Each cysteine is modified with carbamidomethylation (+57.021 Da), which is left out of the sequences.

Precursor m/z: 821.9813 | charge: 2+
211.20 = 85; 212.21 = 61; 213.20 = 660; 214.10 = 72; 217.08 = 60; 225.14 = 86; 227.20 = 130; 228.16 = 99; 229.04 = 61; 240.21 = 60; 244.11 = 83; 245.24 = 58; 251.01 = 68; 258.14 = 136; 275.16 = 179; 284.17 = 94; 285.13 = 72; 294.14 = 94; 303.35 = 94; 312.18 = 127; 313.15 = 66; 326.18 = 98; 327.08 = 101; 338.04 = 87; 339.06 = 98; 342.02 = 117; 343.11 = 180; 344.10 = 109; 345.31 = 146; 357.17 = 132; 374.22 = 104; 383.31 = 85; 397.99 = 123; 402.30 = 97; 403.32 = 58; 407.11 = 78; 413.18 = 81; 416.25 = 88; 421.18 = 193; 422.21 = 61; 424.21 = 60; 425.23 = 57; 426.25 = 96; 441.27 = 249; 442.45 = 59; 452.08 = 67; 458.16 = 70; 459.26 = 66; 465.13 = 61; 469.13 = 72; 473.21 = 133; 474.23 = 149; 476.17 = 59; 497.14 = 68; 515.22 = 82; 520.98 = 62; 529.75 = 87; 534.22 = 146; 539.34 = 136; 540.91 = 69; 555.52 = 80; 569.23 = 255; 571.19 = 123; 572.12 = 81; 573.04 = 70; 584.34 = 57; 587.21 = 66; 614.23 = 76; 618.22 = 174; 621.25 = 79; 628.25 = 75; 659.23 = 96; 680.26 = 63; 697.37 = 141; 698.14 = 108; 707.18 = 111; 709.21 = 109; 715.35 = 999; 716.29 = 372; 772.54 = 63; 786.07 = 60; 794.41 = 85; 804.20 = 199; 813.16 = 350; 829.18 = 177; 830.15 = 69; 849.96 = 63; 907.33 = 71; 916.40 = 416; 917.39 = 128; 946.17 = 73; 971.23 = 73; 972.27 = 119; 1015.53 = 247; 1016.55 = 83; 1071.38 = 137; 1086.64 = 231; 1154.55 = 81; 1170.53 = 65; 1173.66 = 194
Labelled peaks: 213.20 is b2 | 258.14 is y2-NH3 | 275.16 is y2 | 326.18 is b3 | 357.17 is y3-NH3 | 374.22 is y3 | 383.31 is b4 | 452.08 is b5-H2O | 539.34 is b6-H2O | 618.22 is y5 | 628.25 is b7 | 697.37 is y6-H2O | 715.35 is y6 | 716.29 is y6 isotope | 772.54 is y15^2 | 813.16 is precursor-H2O^2 | 916.40 is y8 | 917.39 is y8 isotope | 1015.53 is y9 | 1016.55 is y9 isotope | 1086.64 is y10 | 1173.66 is y11
Likeliest peptide: VILGSSAVSNPPFVKK
Confidence: very high, 99%
Modifications: none
Precursor mass error: +1.6 ppm
Matched intensity: 41%
Order taken from the database: S9-N10, P12-F13

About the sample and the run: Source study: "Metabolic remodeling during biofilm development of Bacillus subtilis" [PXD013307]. Organism(s): Bacillus subtilis subsp. subtilis NCIB 3610 = ATCC 6051 = DSM 10. Sample conditions: strain: NCIB 3610; material: pellicle biofilm cells; time: 28 h. Proteolysis: trypsin. The data were collected using HCD fragmentation. The fragment scans are low resolution (about ±0.5 m/z).